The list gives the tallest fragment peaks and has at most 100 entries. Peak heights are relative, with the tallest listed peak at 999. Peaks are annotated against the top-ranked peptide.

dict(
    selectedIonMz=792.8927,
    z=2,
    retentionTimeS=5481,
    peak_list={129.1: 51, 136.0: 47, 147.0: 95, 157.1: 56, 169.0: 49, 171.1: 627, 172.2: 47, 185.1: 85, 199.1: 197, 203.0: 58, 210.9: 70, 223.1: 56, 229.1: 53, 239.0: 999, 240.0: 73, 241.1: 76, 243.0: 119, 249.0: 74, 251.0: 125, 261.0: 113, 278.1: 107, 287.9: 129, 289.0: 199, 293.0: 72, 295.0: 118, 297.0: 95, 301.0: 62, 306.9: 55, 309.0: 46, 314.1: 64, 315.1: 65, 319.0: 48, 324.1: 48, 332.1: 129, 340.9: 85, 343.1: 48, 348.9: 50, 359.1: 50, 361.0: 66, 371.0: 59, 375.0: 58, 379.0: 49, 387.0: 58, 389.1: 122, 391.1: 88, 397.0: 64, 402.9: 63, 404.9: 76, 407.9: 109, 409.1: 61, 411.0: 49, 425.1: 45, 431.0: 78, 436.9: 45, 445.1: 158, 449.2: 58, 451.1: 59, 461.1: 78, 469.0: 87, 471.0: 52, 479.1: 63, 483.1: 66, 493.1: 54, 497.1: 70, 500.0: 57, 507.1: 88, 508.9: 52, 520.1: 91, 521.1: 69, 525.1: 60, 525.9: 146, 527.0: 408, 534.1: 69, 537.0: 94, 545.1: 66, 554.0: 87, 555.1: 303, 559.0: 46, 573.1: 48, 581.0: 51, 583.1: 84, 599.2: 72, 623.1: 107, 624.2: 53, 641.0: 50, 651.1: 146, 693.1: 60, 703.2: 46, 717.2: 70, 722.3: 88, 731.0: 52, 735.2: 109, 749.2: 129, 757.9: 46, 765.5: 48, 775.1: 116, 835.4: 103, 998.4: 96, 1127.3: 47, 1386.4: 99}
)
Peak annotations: 129.1 -> y_1-H2O | 136.0 -> Imm-Y | 147.0 -> y_1 | 171.1 -> a_2 | 199.1 -> b_2 | 261.0 -> y_2-NH3 | 278.1 -> y_2 | 315.1 -> a_4 | 343.1 -> b_4 | 391.1 -> y_3 | 520.1 -> y_4 | 555.1 -> y_9-H2O 2+ | 651.1 -> y_5 | 722.3 -> y_6 | 835.4 -> y_7 | 998.4 -> y_8 | 1127.3 -> y_9 | 1386.4 -> y_12
Call: VVGSDEYLAMELMK (confidence 0.99)
Chemical formula: C69H113N15O23S2
Precursor error: +8.4 ppm
Explained intensity: 25%
Bonds covered: 11 of 13
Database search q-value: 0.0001
From protein: Uncharacterized protein ORF127 (ORF127, F1D1F0)
Observed mass: 1583.771 Da
Order taken from the database: G3-S4

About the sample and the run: Species in the dataset: Vibrio cholerae O1 biovar El Tor str. N16961 and Vibrio phage ICP1_2006_E. Experimental condition: strain: ICP1_2006_Dha_E deltaCRISPR deltacas2-3; material: purified ICP1 virions; genotype: PLE-negative host; treatment: infection with ICP1_2006_Dha_E deltaCRISPR deltacas2-3 at MOI 2.5. The peptides result from digestion with trypsin. Note that the data were acquired on Orbitrap Fusion Lumos with HCD fragmentation. Fragment m/z values are accurate only to about 0.5.